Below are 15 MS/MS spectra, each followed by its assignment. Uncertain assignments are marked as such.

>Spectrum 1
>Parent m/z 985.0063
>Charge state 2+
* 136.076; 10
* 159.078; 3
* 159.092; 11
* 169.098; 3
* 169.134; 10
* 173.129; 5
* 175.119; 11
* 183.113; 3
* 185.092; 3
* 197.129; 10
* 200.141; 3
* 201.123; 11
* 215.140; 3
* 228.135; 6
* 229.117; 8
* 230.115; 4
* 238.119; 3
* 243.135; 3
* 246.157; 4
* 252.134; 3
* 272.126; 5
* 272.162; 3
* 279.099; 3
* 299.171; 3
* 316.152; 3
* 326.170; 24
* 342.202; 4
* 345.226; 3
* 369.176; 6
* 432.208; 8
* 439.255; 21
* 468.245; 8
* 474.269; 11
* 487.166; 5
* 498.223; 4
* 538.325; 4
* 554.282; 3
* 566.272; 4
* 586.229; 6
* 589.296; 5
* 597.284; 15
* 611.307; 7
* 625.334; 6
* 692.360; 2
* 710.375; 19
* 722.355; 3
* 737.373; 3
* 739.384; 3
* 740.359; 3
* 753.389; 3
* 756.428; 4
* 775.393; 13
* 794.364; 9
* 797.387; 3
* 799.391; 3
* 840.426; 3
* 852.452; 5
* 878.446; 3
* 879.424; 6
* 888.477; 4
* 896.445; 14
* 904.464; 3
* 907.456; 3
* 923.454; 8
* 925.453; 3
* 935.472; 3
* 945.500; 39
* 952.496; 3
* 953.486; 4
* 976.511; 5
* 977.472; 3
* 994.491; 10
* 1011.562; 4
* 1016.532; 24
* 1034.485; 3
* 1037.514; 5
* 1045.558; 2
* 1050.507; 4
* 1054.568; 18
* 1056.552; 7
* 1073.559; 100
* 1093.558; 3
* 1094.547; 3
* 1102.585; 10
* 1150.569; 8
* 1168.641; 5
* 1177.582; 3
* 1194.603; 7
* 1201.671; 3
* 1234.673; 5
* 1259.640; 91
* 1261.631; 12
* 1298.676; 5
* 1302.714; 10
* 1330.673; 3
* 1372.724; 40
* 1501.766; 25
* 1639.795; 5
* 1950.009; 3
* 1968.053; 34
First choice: VGDPVELWGAGLSVDEVAR, probability 0.99
PTMs: none
Chemical formula: C87H137N23O29
Source protein: Alanine racemase, biosynthetic (alr, Q9HUN4)
Precursor neutral mass: 1967.998 Da
Order taken from the database: G2-D3, S13-V14
Annotated peaks: y1 175.119, y2 246.157, y3 345.226, y4 474.269, y5 589.296, y7 775.393, y8 888.477, y9 945.500, y10 1016.532, y11 1073.559, y12 1259.640, y13 1372.724, y14 1501.766, y18^2+ 935.472, b3 272.126, b4 369.176, b5 468.245, b6 597.284, b7 710.375, b8 896.445, b9 953.486, b12 1194.603, y11-NH3 1056.552, b7-H2O 692.360, b8-H2O 878.446, internal PV-CO 169.134, internal LS-CO 173.129, internal LS-H2O 183.113, internal PV 197.129, internal LS 201.123, internal EL-CO 215.140, internal VE 229.117, internal EL 243.135, internal GAGL 299.171, internal PVE 326.170, internal VEL 342.202, internal PVEL 439.255, internal PVELW 625.334, imm. W 159.092

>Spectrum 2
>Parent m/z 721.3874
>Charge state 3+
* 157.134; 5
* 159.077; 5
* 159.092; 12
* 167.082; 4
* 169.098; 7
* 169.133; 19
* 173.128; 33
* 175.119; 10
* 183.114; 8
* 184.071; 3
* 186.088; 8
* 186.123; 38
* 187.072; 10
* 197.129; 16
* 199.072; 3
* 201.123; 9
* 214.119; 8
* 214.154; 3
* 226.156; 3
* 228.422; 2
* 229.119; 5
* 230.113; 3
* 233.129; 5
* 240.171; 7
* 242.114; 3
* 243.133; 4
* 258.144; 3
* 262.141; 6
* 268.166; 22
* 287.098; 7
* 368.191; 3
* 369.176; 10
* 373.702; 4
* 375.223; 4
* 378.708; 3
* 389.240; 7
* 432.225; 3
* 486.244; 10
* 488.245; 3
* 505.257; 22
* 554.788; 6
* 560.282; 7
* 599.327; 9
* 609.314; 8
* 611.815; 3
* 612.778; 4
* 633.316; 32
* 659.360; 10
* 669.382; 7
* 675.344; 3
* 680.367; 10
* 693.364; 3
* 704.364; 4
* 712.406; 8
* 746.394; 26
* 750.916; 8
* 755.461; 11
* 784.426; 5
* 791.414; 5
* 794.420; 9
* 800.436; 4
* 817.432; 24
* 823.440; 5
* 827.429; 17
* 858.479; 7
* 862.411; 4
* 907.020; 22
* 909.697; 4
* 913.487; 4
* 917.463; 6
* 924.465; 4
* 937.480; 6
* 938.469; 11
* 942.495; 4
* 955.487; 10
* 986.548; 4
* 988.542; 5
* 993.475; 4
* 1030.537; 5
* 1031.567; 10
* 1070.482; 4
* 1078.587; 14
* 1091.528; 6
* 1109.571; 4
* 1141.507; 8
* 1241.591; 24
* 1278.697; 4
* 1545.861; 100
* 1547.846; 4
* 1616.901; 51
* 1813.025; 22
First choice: GEYPVAPGLTVGHEPVGIIEK, probability 0.90
PTMs: none
Chemical formula: C99H156N24O30
Precursor neutral mass: 2161.140 Da
Order taken from the database: G1-E2, P7-L9, T10-V11, G12-E14, P15-I18, I19-K21
Annotated peaks: y3 389.240, y7 755.461, y10 1078.587, y12 1278.697, y15 1545.861, y16 1616.901, y17^2+ 858.479, y18 1813.025, y18^2+ 907.020, y19^2+ 988.542, b2 187.072, y2-H2O 258.144, y16-NH3^2+ 800.436, a2 159.077, internal PVA 268.166

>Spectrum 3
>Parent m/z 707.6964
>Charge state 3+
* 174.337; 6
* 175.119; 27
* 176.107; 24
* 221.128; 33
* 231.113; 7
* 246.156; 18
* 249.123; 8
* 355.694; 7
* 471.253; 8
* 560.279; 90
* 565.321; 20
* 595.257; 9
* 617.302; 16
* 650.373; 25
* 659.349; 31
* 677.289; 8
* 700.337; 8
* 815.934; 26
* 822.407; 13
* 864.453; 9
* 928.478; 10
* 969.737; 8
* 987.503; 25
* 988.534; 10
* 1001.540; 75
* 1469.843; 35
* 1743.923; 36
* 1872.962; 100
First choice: FTENC[+57.0215]GIGIKPVSQEGTKR, probability 0.90
PTMs: carbamidomethylation on C5
Chemical formula: C90H149N27O30S
Source protein: Isocitrate dehydrogenase [NADP] (icd, Q02NB5)
Precursor neutral mass: 2120.067 Da
Order taken from the database: N4-C5, G6-I7, G8-I9, P11-K18
Annotated peaks: y1 175.119, y9 1001.540, y10^2+ 565.321, y12^2+ 650.373, y14 1469.843, y16 1743.923, y17 1872.962, y18^2+ 987.503, b2 249.123, y17-NH3^2+ 928.478, b2-H2O 231.113, a2 221.128

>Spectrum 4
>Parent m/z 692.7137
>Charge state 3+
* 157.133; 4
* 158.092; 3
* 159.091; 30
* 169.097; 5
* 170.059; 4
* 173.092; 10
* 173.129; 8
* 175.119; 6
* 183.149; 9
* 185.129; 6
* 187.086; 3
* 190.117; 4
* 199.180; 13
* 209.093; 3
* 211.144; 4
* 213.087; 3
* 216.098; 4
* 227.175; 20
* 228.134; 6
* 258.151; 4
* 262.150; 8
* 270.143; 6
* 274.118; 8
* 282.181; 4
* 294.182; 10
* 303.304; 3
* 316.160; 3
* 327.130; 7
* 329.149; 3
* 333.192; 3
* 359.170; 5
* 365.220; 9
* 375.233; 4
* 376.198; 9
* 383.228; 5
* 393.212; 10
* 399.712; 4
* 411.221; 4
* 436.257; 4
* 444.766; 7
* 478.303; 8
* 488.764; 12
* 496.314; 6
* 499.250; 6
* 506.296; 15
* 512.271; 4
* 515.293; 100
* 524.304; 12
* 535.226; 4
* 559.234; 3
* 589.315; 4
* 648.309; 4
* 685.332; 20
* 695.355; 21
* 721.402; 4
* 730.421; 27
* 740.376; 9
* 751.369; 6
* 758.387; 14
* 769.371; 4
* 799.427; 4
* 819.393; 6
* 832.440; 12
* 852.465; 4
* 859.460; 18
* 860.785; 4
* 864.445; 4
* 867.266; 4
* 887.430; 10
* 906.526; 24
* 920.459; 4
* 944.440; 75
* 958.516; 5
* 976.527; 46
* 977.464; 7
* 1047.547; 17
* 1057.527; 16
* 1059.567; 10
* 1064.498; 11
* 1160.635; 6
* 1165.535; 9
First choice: EPLAIPITAILGEQDPGVSR, probability 0.99
PTMs: none
Chemical formula: C92H154N24O30
Source protein: AMB antimetabolite synthetase AmbE (ambE, Q9I1H3)
Precursor neutral mass: 2075.119 Da
Order taken from the database: E1-A4, P6-A9, Q14-D15, P16-V18
Annotated peaks: y1 175.119, y2 262.150, y5 515.293, y5^2+ 258.151, y7 758.387, y8 887.430, y9 944.440, y10 1057.527, b4 411.221, b5 524.304, b9 906.526, y1-NH3 158.092, y7-H2O 740.376, b2-H2O 209.093, b4-H2O 393.212, b5-H2O 506.296, a4 383.228, a5 496.314, internal PLA 282.181

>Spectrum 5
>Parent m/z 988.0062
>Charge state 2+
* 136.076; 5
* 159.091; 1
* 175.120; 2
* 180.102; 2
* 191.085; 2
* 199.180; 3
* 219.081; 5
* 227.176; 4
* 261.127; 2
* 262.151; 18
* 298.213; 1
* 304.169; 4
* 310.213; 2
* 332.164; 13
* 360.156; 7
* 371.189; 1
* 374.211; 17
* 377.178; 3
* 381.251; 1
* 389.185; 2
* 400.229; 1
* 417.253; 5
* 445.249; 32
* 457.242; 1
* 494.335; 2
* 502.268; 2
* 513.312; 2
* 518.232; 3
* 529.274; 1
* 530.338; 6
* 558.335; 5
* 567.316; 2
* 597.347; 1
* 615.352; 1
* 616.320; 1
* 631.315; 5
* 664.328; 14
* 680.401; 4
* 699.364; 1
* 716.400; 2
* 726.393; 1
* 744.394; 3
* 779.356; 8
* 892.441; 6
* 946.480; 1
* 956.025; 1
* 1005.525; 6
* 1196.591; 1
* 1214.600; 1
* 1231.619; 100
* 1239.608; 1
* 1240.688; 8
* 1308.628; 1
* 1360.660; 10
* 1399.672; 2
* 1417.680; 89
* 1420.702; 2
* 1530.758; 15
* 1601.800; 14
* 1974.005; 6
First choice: LLM[+15.9949]AIGEPELLDTSVDSR, probability 0.99
PTMs: oxidation on M3
Chemical formula: C84H143N21O31S
Precursor neutral mass: 1973.998 Da
Order taken from the database: P8-E9, T13-V15
Annotated peaks: y1 175.120, y2 262.151, y3 377.178, y6 664.328, y7 779.356, y8 892.441, y9 1005.525, y11 1231.619, y11^2+ 616.320, y12 1360.660, y13 1417.680, y14 1530.758, y15 1601.800, b2 227.176, b3 374.211, b4 445.249, b5 558.335, b6 615.352, b7 744.394, y3-NH3 360.156, y11-NH3 1214.600, y13-H2O 1399.672, b3-CH4SO 310.213, b4-CH4SO 381.251, b5-CH4SO 494.335, b6-H2O 597.347, b7-CH4SO 680.401, b7-H2O 726.393, a2 199.180, a4 417.253, a5 530.338, a7 716.400, internal M[+15.9949]A-CO 191.085, internal M[+15.9949]A 219.081, internal LM[+15.9949] 261.127, internal LM[+15.9949]A 332.164, internal M[+15.9949]AIG 389.185

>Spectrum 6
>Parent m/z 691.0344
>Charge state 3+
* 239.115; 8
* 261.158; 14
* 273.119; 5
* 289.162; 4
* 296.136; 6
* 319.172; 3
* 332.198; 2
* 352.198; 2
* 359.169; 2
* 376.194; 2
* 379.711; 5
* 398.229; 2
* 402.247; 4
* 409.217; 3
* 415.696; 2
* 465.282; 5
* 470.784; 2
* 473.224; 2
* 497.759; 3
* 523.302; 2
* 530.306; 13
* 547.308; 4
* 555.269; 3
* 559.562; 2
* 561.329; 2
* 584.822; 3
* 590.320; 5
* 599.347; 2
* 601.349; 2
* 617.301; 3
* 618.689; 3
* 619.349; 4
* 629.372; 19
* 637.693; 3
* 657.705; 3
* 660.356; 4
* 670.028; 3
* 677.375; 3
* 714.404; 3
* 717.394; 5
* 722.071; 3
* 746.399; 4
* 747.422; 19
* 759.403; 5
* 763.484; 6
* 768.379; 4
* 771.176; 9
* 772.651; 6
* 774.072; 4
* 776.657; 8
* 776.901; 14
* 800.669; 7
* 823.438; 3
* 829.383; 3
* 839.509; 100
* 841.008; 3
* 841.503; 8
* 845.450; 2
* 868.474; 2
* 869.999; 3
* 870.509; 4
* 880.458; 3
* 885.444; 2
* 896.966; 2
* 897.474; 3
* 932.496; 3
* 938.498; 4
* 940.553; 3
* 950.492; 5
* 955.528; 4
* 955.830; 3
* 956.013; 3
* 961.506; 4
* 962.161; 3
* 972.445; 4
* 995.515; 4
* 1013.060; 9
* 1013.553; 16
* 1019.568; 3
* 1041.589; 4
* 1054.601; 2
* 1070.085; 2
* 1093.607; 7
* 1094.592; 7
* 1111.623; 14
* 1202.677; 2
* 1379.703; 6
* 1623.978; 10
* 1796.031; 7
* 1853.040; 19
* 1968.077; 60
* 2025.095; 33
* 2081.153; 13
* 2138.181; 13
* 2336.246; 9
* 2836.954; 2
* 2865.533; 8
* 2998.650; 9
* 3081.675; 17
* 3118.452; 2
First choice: IFADNAQSIGNTPLVQINR, probability 0.99
PTMs: none
Chemical formula: C90H147N27O29
Precursor neutral mass: 2070.081 Da
Order taken from the database: I1-F2, D4-I9, P13-L14, N18-R19
Annotated peaks: y2 289.162, y3 402.247, y4 530.306, y5 629.372, y7 839.509, y8 940.553, y8^2+ 470.784, y9 1054.601, y10 1111.623, b2 261.158, b3 332.198, y10-H2O 1093.607, y10-NH3 1094.592, y10-H2O^2+ 547.308, y17-H2O^2+ 896.966, b8-H2O 829.383, internal GNT 273.119, y17-H2O^2+ 13C 897.474

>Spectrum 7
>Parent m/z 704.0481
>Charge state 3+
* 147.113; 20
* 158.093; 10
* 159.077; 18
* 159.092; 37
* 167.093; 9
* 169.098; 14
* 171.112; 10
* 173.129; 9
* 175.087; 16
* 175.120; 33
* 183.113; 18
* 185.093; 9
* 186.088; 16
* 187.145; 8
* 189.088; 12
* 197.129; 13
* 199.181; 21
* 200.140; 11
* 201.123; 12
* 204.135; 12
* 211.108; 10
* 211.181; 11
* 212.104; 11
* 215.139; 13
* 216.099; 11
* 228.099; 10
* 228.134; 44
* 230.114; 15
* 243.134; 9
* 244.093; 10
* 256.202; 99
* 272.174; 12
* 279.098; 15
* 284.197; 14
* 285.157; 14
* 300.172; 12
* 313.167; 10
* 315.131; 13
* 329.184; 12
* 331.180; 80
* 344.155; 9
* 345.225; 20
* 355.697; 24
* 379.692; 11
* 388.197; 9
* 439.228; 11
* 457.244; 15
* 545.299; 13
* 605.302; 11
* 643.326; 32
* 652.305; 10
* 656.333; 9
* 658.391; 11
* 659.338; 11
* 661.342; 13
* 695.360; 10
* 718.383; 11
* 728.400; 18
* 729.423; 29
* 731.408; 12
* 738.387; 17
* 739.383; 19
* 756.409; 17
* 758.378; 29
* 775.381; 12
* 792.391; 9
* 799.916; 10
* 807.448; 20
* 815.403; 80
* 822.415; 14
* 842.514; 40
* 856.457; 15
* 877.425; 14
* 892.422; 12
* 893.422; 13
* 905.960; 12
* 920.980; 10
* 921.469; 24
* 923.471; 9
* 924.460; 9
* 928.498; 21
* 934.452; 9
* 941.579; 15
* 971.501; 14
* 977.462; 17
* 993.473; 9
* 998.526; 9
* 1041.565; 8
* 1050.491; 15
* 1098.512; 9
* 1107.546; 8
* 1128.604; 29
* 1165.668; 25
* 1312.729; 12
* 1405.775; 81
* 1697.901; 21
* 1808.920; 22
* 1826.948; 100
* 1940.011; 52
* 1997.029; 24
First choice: LGVELYLGHSLLGPSENGVR, probability 0.99
PTMs: none
Chemical formula: C94H152N26O29
Source protein: Dihydrolipoyl dehydrogenase (lpdV, Q9I1L9)
Precursor neutral mass: 2109.122 Da
Order taken from the database: L7-H9, P14-V19
Annotated peaks: y1 175.120, y7 758.378, y7^2+ 379.692, y8 815.403, y10 1041.565, y11 1128.604, y14^2+ 718.383, y15^2+ 799.916, y16^2+ 856.457, y17^2+ 920.980, y18 1940.011, y19 1997.029, b2 171.112, y1-NH3 158.093, internal LLG 284.197

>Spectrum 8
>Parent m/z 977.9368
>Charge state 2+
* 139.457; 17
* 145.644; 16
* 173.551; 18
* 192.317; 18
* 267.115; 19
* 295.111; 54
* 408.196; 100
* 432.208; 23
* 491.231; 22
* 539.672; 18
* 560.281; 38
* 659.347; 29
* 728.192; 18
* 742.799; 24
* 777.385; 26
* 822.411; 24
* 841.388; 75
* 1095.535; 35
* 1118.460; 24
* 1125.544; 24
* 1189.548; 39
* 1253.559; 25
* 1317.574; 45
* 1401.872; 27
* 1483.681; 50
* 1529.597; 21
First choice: M[+15.9949]FITEGAANYPSM[+15.9949]TAYR, probability 0.90
PTMs: oxidation on M1 and oxidation on M13
Chemical formula: C85H127N21O28S2
Source protein: Ketol-acid reductoisomerase (NADP(+)) (ilvC, Q9HVA2)
Precursor neutral mass: 1953.859 Da
Order taken from the database: M1-F2, T4-Y10, P11-R17
Annotated peaks: y7 841.388, b2 295.111, b3 408.196, y7-CH4SO 777.385, y14-CH4SO 1483.681, b4-H2O 491.231, a2 267.115

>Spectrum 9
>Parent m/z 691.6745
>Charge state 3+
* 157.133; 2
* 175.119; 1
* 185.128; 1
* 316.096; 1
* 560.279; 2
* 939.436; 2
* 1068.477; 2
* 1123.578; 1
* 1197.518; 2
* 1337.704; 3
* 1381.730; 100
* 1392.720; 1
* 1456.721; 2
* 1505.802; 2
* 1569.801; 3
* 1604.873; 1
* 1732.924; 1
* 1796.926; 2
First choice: EM[+15.9949]GAVIETGPEGRPPM[+15.9949]TIR, probability 0.60
Precursor neutral mass: 2072.002 Da
Annotated peaks: y1 175.119, y13 1456.721, y14 1569.801, y17 1796.926, y13-CH4SO 1392.720, y14-CH4SO 1505.802, y15-CH4SO 1604.873, y17-CH4SO 1732.924, b3-H2O 316.096

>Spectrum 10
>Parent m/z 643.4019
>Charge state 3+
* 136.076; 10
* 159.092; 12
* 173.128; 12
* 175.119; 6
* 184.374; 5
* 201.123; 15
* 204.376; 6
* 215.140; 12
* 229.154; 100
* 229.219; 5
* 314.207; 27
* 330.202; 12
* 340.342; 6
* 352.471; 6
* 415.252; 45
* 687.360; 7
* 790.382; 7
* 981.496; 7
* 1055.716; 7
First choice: SLTVLLLAFALLLGSAVAR, probability 0.60
Precursor neutral mass: 1927.184 Da
Annotated peaks: y1 175.119, b2 201.123, a2 173.128

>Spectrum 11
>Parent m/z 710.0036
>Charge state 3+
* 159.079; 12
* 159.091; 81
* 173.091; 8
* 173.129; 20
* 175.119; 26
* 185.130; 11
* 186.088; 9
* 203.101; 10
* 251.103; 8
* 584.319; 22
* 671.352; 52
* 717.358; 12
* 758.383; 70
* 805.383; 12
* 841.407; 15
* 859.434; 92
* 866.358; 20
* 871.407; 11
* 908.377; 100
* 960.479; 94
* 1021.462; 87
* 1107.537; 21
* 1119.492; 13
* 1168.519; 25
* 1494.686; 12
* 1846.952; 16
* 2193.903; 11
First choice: TPEGEHGEALFTTSSYVFR, probability 0.90
PTMs: none
Chemical formula: C95H138N24O32
Source protein: O-succinylhomoserine sulfhydrylase (metZ, P55218)
Precursor neutral mass: 2126.989 Da
Order taken from the database: T1-A9, Y16-F18
Annotated peaks: y1 175.119, y4 584.319, y5 671.352, y6 758.383, y7 859.434, y8 960.479, y9 1107.537, b9 908.377, b10 1021.462, b11 1168.519, internal AL 185.130, internal TT 203.101, internal SY 251.103

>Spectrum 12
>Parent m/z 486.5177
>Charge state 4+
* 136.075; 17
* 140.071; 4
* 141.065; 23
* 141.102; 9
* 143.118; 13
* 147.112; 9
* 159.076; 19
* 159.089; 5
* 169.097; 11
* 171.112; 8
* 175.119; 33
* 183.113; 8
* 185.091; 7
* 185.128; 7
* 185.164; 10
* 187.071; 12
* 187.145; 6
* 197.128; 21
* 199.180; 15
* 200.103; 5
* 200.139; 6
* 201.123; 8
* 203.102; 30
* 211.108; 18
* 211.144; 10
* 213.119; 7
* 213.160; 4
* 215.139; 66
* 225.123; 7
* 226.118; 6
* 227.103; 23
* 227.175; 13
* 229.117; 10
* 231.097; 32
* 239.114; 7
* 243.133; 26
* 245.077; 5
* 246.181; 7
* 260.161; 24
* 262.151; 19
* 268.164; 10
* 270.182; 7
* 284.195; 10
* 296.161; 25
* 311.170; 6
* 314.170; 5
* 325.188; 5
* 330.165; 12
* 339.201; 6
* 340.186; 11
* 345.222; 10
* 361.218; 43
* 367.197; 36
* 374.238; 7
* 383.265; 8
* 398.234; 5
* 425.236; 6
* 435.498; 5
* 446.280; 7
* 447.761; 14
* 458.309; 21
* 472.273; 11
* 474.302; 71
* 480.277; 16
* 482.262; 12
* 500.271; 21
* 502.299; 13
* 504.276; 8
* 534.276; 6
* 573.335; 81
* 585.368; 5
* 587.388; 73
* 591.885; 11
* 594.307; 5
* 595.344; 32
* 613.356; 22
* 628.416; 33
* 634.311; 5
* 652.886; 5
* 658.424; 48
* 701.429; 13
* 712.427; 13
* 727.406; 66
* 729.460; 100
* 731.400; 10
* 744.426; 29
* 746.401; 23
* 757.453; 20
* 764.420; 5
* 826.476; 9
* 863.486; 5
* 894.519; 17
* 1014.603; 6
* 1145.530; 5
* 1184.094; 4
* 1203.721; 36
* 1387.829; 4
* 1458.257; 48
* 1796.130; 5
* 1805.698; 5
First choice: ADPAFHTPLVHEGILAVR, probability 0.90
PTMs: none
Chemical formula: C89H139N25O24
Precursor neutral mass: 1942.042 Da
Order taken from the database: A1-D2, P3-H6, P8-V10, G13-I14, A16-V17
Annotated peaks: y1 175.119, y3 345.222, y4 458.309, y6 628.416, y7 757.453, y8 894.519, y8^2+ 447.761, y11 1203.721, y12^2+ 652.886, b2 187.071, a2 159.076, precursor-NH3^4+ 482.262

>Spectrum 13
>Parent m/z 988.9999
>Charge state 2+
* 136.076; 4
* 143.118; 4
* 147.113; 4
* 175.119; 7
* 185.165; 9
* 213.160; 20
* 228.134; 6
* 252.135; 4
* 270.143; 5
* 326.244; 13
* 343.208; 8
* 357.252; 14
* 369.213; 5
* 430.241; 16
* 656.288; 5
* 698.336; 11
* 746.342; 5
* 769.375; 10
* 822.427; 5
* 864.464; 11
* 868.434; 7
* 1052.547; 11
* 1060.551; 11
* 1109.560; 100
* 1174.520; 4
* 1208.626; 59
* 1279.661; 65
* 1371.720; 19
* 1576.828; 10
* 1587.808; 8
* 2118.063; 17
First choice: GIDDPSLAVGSTSTFVSPAR, probability 0.90
PTMs: none
Chemical formula: C85H137N23O31
Precursor neutral mass: 1975.985 Da
Order taken from the database: G1-D4, P5-L7, S11-T12, S13-V16, P18-A19
Annotated peaks: y1 175.119, y3 343.208, y4 430.241, y8 864.464, y10 1052.547, y11 1109.560, y12 1208.626, y13 1279.661, y16 1576.828, b7 698.336, b8 769.375, b9 868.434, a2 143.118, internal AVG 228.134, internal PSLA 369.213

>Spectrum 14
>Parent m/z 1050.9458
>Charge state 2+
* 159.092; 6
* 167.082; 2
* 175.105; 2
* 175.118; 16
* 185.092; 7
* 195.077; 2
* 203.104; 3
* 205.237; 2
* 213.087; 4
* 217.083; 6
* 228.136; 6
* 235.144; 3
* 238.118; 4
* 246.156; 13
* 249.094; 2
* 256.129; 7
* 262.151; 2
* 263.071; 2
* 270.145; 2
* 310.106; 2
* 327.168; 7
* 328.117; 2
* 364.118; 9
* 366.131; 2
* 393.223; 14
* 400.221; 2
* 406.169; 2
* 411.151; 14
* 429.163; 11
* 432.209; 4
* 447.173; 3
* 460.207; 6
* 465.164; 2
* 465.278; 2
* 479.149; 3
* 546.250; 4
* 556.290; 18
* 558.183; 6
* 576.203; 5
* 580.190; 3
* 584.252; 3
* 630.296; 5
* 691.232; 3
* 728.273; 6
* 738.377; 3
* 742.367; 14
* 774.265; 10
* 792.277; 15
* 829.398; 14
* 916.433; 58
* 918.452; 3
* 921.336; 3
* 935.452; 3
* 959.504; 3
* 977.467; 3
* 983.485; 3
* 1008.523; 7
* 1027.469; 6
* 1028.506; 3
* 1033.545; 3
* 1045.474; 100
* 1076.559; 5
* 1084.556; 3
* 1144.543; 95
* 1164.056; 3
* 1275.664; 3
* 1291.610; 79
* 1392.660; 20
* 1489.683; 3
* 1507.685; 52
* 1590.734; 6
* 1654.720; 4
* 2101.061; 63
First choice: ETDTM[+15.9949]DTFVESSWYFAR, probability 0.99
PTMs: oxidation on M5
Chemical formula: C93H129N21O33S
Source protein: Leucine--tRNA ligase (leuS, Q9HX33)
Precursor neutral mass: 2099.877 Da
Order taken from the database: E1-T4
Annotated peaks: y1 175.118, y2 246.156, y3 393.223, y4 556.290, y5 742.367, y6 829.398, y7 916.433, y8 1045.474, y9 1144.543, y10 1291.610, y11 1392.660, y12 1507.685, y13 1654.720, b4 447.173, y8-H2O 1027.469, y12-H2O 1489.683, b2-H2O 213.087, b3-H2O 328.117, b4-H2O 429.163, b5-H2O 576.203, b7-H2O 792.277, a2 203.104, internal TD 217.083, internal M[+15.9949]D 263.071, internal DTM[+15.9949] 364.118, internal TDTM[+15.9949] 465.164, internal SWYF 584.252, imm. W 159.092

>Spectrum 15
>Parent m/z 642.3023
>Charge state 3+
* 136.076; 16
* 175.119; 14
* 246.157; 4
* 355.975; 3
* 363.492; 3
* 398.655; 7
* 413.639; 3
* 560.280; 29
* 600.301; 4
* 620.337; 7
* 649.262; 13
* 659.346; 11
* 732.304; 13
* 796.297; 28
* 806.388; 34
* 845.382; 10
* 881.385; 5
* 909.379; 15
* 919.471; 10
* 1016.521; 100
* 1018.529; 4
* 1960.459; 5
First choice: M[+15.9949]RTEDM[+15.9949]LPIC[+57.0215]DKLDR, probability 0.90
PTMs: oxidation on M1, oxidation on M6 and carbamidomethylation on C10
Chemical formula: C77H133N23O28S3
Precursor neutral mass: 1923.885 Da
Order taken from the database: M1-D5, C10-D14
Annotated peaks: y1 175.119, y6 806.388, y7 919.471, y8 1016.521, b5 649.262, b6 796.297, b6^2+ 398.655, b7 909.379, b6-CH4SO 732.304, b7-CH4SO 845.382, a7 881.385

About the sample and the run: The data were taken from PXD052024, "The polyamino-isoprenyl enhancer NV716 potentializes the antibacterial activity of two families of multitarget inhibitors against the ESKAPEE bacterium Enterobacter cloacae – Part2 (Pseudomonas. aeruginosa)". The material is from Pseudomonas aeruginosa BWHPSA046. Digestion protease: trypsin. The spectra were recorded on Q Exactive Plus. Note that fragments of known charge are reported as if singly charged.